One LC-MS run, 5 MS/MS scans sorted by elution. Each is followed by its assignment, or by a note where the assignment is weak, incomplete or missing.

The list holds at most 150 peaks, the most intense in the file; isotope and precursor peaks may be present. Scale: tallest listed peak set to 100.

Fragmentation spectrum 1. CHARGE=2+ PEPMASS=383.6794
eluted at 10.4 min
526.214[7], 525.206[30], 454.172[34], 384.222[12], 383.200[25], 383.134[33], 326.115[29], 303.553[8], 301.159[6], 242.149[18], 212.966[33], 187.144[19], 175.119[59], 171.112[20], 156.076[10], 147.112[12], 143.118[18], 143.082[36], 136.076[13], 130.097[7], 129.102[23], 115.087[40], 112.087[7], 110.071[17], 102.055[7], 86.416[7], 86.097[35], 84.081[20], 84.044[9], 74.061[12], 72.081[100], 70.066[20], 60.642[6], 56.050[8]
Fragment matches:
72.081  immonium V
175.119  y1
115.087  a2
143.082  b2
454.172  y4
525.206  y5
326.115  y2
171.112  int. AV
242.149  b3
143.118  int. AV-CO
526.214  y5 isotope
112.087  immonium R-NH3
Rank 1: AAVAAGC(+47.98)R
Certainty: high
Bonds covered: 5 of 7; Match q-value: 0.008; From protein: Cytosol aminopeptidase (LAP3, P00727); Residues: 123-130; Taxon: Bos taurus

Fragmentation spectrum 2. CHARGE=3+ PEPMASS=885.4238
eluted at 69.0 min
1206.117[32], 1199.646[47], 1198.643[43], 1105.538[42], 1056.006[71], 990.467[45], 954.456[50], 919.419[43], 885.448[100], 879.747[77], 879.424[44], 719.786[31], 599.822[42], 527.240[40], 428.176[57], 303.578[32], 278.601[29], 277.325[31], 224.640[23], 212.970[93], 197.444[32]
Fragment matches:
879.747  parent-NH3+++
1056.006  y19++
428.176  b4-NH3
954.456  b18++
1199.646  y10
990.467  y18++
879.424  parent-H2O+++
919.419  y16++
1105.538  y20++
527.240  b5-NH3
Rank 1: QSTQVMAASMSAFDPLKNQDEIN(+0.98)K
Certainty: very low
Competing matches: QSTQVMAASMSAFDPLKN(+0.98)QDEINK (very low); QSTQVMAASMSAFDPLKNQDEINK picked at isotope +1 (very low); QSTQVMAASMSAFDPLKNQ(+0.98)DEINK (very low)

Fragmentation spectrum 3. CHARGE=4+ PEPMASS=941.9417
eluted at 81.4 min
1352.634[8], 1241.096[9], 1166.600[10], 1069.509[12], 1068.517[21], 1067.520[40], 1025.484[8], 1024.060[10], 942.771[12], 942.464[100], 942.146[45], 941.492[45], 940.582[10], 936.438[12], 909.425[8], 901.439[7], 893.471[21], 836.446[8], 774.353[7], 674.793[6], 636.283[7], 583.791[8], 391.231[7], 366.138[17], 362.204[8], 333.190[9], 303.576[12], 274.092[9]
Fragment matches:
1067.520  y10
1068.517  y10 isotope
893.471  y9
1166.600  y11
836.446  y8
1025.484  b9
909.425  b17++
362.204  b3
1352.634  y13
583.791  y11++
391.231  y3
Rank 1: VVYFTDGSRPYGGFIASYTSN(+0.98)EDAVC(+71.04)GGSLTSFPK
Certainty: very low
Competing matches: VVYFTDGSRPYGGFIASYTSNEDAVC(+71.04)GGSLTSFPK picked at isotope +1 (very low)
Deamidation and a 13C precursor both add about 1 Da.

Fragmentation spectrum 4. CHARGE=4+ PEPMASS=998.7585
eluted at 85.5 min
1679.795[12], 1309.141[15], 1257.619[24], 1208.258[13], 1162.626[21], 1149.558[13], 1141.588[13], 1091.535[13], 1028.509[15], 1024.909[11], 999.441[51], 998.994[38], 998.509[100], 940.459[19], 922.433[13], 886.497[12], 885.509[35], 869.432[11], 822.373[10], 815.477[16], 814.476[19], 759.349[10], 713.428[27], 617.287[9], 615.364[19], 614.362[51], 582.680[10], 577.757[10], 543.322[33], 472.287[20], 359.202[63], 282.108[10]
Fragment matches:
359.202  y3
614.362  y6
885.509  y9
543.322  y5
713.428  y7
1162.626  y11
472.287  y4
814.476  y8
615.364  y6 isotope
815.477  y8 isotope
1028.509  b9
1141.588  b10
Rank 1: VTEELWQAALSTLNPNPTDSC(+71.04)PLYLNYATVAALPSR picked at isotope +2
Certainty: high
Bonds covered: 10 of 35; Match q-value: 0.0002; From protein: Probable aminopeptidase NPEPL1 (NPEPL1, A0AAF6DME4); Residues: 47-82; Taxon: Bos taurus

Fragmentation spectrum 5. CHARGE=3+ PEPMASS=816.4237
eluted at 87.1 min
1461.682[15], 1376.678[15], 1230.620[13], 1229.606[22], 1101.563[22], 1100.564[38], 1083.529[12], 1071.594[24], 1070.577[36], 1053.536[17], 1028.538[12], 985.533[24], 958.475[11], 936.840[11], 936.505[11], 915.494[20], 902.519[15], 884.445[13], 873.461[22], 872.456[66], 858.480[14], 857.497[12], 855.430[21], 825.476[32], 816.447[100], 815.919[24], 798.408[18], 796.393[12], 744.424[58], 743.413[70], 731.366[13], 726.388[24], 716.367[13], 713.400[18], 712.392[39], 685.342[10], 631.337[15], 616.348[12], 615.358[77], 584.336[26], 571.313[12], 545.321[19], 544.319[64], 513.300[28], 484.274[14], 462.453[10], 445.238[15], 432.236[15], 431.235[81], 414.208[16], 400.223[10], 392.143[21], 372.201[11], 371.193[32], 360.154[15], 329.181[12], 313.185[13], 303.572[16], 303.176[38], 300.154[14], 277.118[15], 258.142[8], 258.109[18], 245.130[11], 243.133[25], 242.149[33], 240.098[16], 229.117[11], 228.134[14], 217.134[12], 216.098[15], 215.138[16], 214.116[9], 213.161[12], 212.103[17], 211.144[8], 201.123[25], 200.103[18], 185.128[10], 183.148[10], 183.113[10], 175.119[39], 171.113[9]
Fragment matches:
431.235  y3
615.358  y5
743.413  y6
872.456  y7
544.319  y4
712.392  b7
175.119  y1
1100.564  y9
303.176  y2
1070.577  b11
242.149  int. QI
371.193  int. LEQ
825.476  b8
513.300  b5
584.336  b6
201.123  int. IS
243.133  int. LE
726.388  y6-NH3
985.533  y8
1229.606  y10
873.461  y7 isotope
1101.563  y9 isotope
392.143  int. FED
855.430  y7-NH3
545.321  y4 isotope
200.103  int. AQ
713.400  b7 isotope
258.109  int. EQ
240.098  int. EQ-H2O
215.138  int. LE-CO
414.208  y3-NH3
432.236  y3 isotope
1376.678  y11
277.118  int. FE
484.274  y8-H2O++
731.366  b14++
313.185  int. LAQ
1230.620  y10 isotope
1083.529  y9-NH3
329.181  b3
958.475  y17-H2O++
229.117  int. DL
183.113  b2-NH3
400.223  b4
185.128  int. AL
Rank 1: KAEALAQISSAFEDLEQALQQR picked at isotope +1
Certainty: very high
Bonds covered: 17 of 21; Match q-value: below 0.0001; From protein: Tripartite motif-containing protein 3 (TRIM3, A0AAF6DM91); Residues: 194-215; Taxon: Bos taurus

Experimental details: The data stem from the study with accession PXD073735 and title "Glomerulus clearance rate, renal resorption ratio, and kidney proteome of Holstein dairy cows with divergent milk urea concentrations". Source species: Bos taurus. The study asks why Holstein dairy cows with high milk urea concentrations have lower renal clearance of urea, uric acid and creatinine. It compares renal clearance and the kidney cortex and medulla proteome of 9 high-milk-urea cows with 9 low-milk-urea cows kept on the same diet. Conditions of this sample: strain: German Holstein; material: kidney cortex and medulla; medium: total mixed ration, 15% crude protein. enzyme=trypsin. The mass spectrometer was Q Exactive HF.